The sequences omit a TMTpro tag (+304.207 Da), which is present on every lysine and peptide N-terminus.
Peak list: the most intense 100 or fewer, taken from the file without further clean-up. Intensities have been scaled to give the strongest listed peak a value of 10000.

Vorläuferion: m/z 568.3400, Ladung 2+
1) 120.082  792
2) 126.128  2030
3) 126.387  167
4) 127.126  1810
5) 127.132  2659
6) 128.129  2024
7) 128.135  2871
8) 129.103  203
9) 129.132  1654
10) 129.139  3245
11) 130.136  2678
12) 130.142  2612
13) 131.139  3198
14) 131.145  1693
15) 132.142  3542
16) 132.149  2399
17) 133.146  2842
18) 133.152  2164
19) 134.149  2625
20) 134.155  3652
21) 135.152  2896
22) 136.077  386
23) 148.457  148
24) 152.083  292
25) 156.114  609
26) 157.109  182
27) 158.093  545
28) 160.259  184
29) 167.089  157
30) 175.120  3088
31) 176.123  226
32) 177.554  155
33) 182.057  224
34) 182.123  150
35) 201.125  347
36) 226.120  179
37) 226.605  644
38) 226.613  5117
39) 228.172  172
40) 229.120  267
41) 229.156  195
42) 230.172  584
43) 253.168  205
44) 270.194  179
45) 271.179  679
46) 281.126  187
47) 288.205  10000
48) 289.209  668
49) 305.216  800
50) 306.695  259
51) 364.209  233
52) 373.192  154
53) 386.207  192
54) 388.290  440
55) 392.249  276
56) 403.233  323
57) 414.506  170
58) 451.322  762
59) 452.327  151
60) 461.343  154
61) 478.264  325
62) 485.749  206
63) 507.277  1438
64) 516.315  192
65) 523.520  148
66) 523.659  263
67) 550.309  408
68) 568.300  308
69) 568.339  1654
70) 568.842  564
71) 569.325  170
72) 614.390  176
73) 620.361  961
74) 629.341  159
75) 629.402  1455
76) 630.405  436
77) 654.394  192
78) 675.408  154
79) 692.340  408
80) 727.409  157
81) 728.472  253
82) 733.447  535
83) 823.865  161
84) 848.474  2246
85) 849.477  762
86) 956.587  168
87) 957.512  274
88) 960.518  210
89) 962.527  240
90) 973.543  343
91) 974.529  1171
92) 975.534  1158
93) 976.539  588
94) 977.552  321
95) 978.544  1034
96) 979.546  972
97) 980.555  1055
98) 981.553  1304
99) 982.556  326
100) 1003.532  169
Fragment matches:
* 175.12 = y1
* 288.21 = y2
* 403.23 = y3
* 516.32 = y4
* 629.40 = y5
* 392.25 = b1
* 507.28 = b2
* 620.36 = b3
* 733.45 = b4
* 848.47 = b5
* 157.11 = y1-18
* 158.09 = y1-17
* 270.19 = y2-18
* 271.18 = y2-17
* 386.21 = y3-17
* 306.70 = y5-17(2+)
* 727.41 = y6-17
* 364.21 = y6-17(2+)
* 568.34 = p(2+)
* 201.13 = internal DI-28
* 229.12 = internal DI
* 305.22 = tag ion
* 126.13 = tag reporter
* 127.13 = tag reporter
* 127.13 = tag reporter
* 128.13 = tag reporter
* 128.14 = tag reporter
* 129.13 = tag reporter
* 129.14 = tag reporter
* 130.14 = tag reporter
* 130.14 = tag reporter
* 131.14 = tag reporter
* 131.15 = tag reporter
* 132.14 = tag reporter
* 132.15 = tag reporter
* 133.15 = tag reporter
* 133.15 = tag reporter
* 134.15 = tag reporter
* 134.16 = tag reporter
* 135.15 = tag reporter
* 176.12 = y1 isotope
* 289.21 = y2 isotope
* 568.84 = p(2+) isotope
* 630.41 = y5 isotope
* 849.48 = b5 isotope
Best hit: SDIIDLR
Match confidence: moderate, 75%
Also possible: SDILDLR - very low, 20%
The sequence fits with Ile and with Leu.
Measured neutral mass: 1134.665 Da

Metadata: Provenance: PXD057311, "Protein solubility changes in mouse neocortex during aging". The sample analysed here came from Mus musculus. Experimental condition: run type: fraction series; material: neocortex; fraction: basic pH fraction 64. The proteins were cleaved with trypsin. Tandem mass spectra were obtained on Orbitrap Exploris 480 by means of HCD fragmentation.